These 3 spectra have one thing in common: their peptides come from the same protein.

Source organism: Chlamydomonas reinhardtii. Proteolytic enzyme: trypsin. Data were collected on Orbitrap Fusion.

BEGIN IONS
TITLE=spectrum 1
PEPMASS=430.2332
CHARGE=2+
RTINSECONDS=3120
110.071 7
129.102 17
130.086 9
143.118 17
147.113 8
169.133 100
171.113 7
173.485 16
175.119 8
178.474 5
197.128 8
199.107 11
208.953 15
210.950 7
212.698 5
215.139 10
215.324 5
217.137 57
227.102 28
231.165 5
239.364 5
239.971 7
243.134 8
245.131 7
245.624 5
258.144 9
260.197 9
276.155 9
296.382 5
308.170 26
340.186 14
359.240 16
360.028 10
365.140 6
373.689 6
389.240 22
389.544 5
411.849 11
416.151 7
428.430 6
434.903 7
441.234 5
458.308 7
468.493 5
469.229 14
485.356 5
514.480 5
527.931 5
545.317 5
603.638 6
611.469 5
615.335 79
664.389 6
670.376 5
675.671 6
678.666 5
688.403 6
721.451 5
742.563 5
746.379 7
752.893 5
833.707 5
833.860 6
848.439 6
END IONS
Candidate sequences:
- LMPEIEK 0.98
Peak labels: 129.102 = y1-H2O | 130.086 = y1-NH3 | 147.113 = y1 | 217.137 = a2 | 245.131 = b2 | 258.144 = y2-H2O | 276.155 = y2 | 308.170 = y5++ | 340.186 = internal PEI | 373.689 = y6++ | 389.240 = y3 | 469.229 = internal PEIE | 615.335 = y5 | 746.379 = y6

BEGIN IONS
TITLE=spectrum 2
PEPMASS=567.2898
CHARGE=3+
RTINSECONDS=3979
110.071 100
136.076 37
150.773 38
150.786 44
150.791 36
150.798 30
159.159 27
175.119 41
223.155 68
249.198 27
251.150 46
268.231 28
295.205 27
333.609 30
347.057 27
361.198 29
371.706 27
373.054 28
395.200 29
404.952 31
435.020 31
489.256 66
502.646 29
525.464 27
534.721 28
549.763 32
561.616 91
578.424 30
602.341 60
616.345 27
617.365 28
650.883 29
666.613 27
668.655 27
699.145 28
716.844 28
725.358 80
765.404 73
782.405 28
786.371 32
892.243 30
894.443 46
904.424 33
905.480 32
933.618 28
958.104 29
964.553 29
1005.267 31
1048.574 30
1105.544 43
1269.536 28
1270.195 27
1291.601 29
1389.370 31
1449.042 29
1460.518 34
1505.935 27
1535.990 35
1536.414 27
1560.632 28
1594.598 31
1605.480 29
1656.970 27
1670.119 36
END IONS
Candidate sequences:
- HLDKTPNEYIQWR 0.99
Peak labels: 110.071 = imm. H | 136.076 = imm. Y | 175.119 = y1 | 223.155 = a2 | 251.150 = b2 | 361.198 = y2 | 395.200 = b7-NH3++ | 489.256 = y3 | 549.763 = b9++ | 561.616 = p-NH3+++ | 602.341 = y4 | 716.844 = y11-NH3++ | 725.358 = y11++ | 765.404 = y5 | 894.443 = y6 | 1105.544 = y8

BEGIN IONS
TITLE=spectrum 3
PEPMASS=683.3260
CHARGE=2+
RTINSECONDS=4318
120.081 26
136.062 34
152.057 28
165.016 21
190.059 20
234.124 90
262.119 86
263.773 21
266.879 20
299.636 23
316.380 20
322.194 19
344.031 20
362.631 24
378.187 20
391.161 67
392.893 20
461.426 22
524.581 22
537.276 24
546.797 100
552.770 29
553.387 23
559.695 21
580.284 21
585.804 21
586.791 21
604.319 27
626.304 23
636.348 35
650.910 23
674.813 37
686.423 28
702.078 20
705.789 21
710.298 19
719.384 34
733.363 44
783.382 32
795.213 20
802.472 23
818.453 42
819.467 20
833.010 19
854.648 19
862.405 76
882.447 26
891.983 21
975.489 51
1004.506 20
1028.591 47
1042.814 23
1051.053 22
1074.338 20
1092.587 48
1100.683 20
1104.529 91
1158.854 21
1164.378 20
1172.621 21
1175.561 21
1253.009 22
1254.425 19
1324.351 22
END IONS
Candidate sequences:
- NFEIEEWRDK 0.99
Peak labels: 120.081 = imm. F | 234.124 = a2 | 262.119 = b2 | 391.161 = b3 | 552.770 = y8++ | 604.319 = y4 | 626.304 = y9++ | 674.813 = p-NH3++ | 733.363 = y5 | 862.405 = y6 | 975.489 = y7

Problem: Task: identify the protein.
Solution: Elongation factor 3 (CHLRE_04g222700v5, A8ISZ1).

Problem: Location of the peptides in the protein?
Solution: LMPEIEK (302-308), NFEIEEWRDK (390-399), HLDKTPNEYIQWR (768-780).

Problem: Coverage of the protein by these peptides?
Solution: That is 30 of 1053 residues, so 3%.